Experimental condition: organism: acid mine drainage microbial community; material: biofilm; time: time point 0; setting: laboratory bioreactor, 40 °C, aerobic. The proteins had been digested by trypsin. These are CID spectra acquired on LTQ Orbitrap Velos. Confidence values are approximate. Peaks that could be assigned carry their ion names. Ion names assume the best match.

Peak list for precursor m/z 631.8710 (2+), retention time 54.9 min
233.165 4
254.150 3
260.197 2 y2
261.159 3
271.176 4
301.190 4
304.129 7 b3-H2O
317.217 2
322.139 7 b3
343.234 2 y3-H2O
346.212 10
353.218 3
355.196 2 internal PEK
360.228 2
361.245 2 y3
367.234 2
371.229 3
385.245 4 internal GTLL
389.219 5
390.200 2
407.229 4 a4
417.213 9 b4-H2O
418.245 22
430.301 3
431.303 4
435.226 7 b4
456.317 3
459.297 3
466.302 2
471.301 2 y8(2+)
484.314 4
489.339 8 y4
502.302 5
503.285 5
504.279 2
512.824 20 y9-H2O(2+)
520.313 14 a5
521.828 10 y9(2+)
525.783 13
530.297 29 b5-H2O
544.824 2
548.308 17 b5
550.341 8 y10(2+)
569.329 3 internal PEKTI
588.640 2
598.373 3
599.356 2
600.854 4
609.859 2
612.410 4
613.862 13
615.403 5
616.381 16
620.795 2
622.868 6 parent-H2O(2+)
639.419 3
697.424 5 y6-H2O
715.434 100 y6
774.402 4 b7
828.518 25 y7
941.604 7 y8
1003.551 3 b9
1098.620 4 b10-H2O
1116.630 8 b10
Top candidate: YGTLLPEKTIK
ID confidence: high
Mods: none
Molecular formula: C59H99N13O17
Precursor error: -0.6 ppm
Intensity explained: 65%
Cleavages seen: 9 of 10
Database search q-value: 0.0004
Measured neutral mass: 1261.727 Da
Order not fixed by the main ion series: P6-E7